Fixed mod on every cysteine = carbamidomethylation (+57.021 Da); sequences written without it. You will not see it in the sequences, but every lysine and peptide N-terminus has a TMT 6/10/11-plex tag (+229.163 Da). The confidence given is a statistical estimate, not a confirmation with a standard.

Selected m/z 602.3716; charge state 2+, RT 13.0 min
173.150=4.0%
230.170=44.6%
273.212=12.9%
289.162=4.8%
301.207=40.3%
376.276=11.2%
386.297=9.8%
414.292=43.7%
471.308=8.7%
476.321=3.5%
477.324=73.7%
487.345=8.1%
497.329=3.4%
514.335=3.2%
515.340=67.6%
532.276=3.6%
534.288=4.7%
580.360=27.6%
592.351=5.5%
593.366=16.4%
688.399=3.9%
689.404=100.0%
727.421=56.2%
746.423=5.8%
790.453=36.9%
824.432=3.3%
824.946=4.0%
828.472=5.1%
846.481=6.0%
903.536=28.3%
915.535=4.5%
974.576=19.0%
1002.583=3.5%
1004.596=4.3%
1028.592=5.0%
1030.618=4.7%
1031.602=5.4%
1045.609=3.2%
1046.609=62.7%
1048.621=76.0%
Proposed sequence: ALTPDTK
How sure: near certain, 99%
Chemical formula: C48[13C]8H96N10[15N]2O16 | Error: +0.8 ppm | Bond coverage: 6 of 6 | Neutral mass: 1202.729 Da
Annotated peaks:
173.150=4.0% <?>
230.170=44.6% <tag ion>
273.212=12.9% <a_1>
289.162=4.8% <?>
301.207=40.3% <b_1>
376.276=11.2% <y_1>
386.297=9.8% <a_2>
414.292=43.7% <b_2>
471.308=8.7% <?>
476.321=3.5% <?>
477.324=73.7% <y_2>
487.345=8.1% <a_3>
497.329=3.4% <b_3-18>
514.335=3.2% <?>
515.340=67.6% <b_3>
532.276=3.6% <?>
534.288=4.7% <?>
580.360=27.6% <?>
592.351=5.5% <y_3>
593.366=16.4% <parent-18(2+)>
688.399=3.9% <?>
689.404=100.0% <y_4>
727.421=56.2% <b_5>
746.423=5.8% <?>
790.453=36.9% <y_5>
824.432=3.3% <?>
824.946=4.0% <?>
828.472=5.1% <b_6>
846.481=6.0% <?>
903.536=28.3% <y_6>
915.535=4.5% <?>
974.576=19.0% <?>
1002.583=3.5% <?>
1004.596=4.3% <?>
1028.592=5.0% <?>
1030.618=4.7% <?>
1031.602=5.4% <?>
1045.609=3.2% <?>
1046.609=62.7% <?>
1048.621=76.0% <?>

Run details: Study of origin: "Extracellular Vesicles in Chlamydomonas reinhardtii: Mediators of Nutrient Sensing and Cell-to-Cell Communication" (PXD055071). Sample species: Chlamydomonas reinhardtii. Conditions of this sample: material: extracellular vesicles from culture medium. Cleaved with trypsin. MS instrument: Orbitrap Fusion | fragmentation: HCD.